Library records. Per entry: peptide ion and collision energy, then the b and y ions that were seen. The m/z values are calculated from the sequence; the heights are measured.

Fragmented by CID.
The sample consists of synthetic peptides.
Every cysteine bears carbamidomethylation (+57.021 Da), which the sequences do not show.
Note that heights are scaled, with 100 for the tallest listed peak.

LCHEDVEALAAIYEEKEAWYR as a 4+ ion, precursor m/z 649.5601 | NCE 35
338.182 2 y2
377.663 2 b6++
426.722 1 y6++
442.184 6 b7++
477.703 14 b8++
491.243 3 y7++
510.253 2 y12+++
524.262 7 y3
534.245 21 b9++
547.947 7 y13+++
555.764 7 y8++
569.763 22 b10++
571.626 6 y14+++
595.299 3 y4
605.282 20 b11++
624.633 3 b16+++
637.296 17 y9++
655.250 1 b5
661.824 4 b12++
667.647 2 b17+++
691.326 3 b18+++
693.838 43 y10++
724.341 3 y5
729.357 79 y11++
743.356 3 b13++
754.319 5 b6
764.875 100 y12++
774.706 2 y19+++
807.877 1 b14++
821.417 26 y13++
852.436 1 y6
856.936 23 y14++
872.398 2 b15++
883.361 5 b7
921.457 8 y15++
936.446 2 b16++
954.399 13 b8
1000.967 7 b17++
1036.486 2 b18++
1067.483 2 b9

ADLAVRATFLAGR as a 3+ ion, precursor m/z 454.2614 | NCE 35
175.119 1 y1
187.071 13 b2
208.634 5 y4++
232.140 12 y2
282.169 12 y5++
300.155 17 b3
303.178 31 y3
313.685 4 b6++
332.692 4 y6++
349.203 4 b7++
368.211 3 y7++
371.193 16 b4
399.727 35 b8++
416.262 57 y4
446.262 40 y8++
470.261 7 b5
473.261 14 b9++
495.796 86 y9++
529.803 40 b10++
531.314 95 y10++
563.330 32 y5
565.322 23 b11++
587.856 100 y11++
593.833 3 b12++
626.362 2 b6
645.370 18 y12++
664.378 4 y6
697.399 2 b7
735.415 3 y7
798.447 4 b8
945.515 4 b9

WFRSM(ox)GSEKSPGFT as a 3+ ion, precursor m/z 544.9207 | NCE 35
267.134 2 y2
289.148 1 b4++
334.155 1 b2
362.665 2 b5++
391.176 2 b6++
421.208 4 y4
426.709 7 y8++
434.692 6 b7++
455.219 3 y9++
490.256 18 b3
499.213 20 b8++
508.240 3 y5
563.261 2 b9++
572.253 2 y11++
606.777 4 b10++
636.335 4 y6
650.304 12 y12++
655.303 2 b11++
683.814 21 b12++
723.838 10 y13++
724.324 12 b5
757.348 100 b13++
765.378 6 y7
852.410 1 y8
868.377 1 b7
909.431 1 y9
997.420 1 b8

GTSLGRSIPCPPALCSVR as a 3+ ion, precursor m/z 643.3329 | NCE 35
246.108 1 b3
330.177 1 b7++
353.189 1 y6++
359.193 2 b4
361.219 2 y3
386.719 5 b8++
401.716 3 y7++
435.246 3 b9++
450.242 71 y8++
515.261 31 b10++
521.250 7 y4
530.257 3 y9++
563.787 8 b11++
572.315 5 b6
578.784 100 y10++
612.314 6 b12++
634.334 72 y5
635.326 9 y11++
678.842 2 y12++
704.374 5 b14++
705.371 2 y6
756.892 5 y13++
772.431 45 b8
784.390 3 b15++
785.403 19 y14++
802.424 15 y7
827.906 1 b16++
841.945 10 y15++
877.440 2 b17++
885.461 13 y16++
899.477 34 y8
935.985 3 y17++
1029.515 28 b10
1059.507 5 y9
1156.560 8 y10

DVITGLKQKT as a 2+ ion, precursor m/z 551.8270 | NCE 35
215.103 43 b2
248.160 7 y2
328.187 25 b3
337.713 2 y6++
364.221 2 b7++
376.219 16 y3
388.237 21 y7++
428.250 4 b8++
429.234 22 b4
444.779 100 y8++
486.256 17 b5
492.298 70 b9++
494.314 52 y9++
504.314 25 y4
599.340 20 b6
617.398 12 y5
674.420 49 y6
727.435 10 b7
775.467 92 y7
855.493 41 b8
888.551 24 y8
983.588 16 b9

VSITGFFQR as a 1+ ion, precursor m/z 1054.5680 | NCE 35
303.178 2 y2
401.239 5 b4
450.246 35 y3
597.314 59 y4
605.329 31 b6
654.336 100 y5
752.398 14 b7
755.383 80 y6
868.468 79 y7
880.456 25 b8
955.500 21 y8

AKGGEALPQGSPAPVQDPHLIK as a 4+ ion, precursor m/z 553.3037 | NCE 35
304.200 2 y5++
314.182 2 b4
405.568 8 y11+++
426.732 5 b9++
434.579 2 y12+++
455.243 3 b10++
498.759 9 b11++
514.262 3 b6
528.623 100 y15+++
582.804 2 b13++
607.393 15 y5
627.346 27 b7
651.364 2 y12++
652.018 2 y19+++
679.875 14 y13++
680.865 4 b15++
743.904 3 y14++
792.431 11 y15++
996.511 1 b11

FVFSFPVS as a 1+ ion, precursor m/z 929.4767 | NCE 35
302.171 17 y3
394.213 11 b3
449.239 16 y4
481.245 19 b4
536.271 8 y5
628.313 100 b5
683.340 16 y6
725.366 6 b6
824.434 24 b7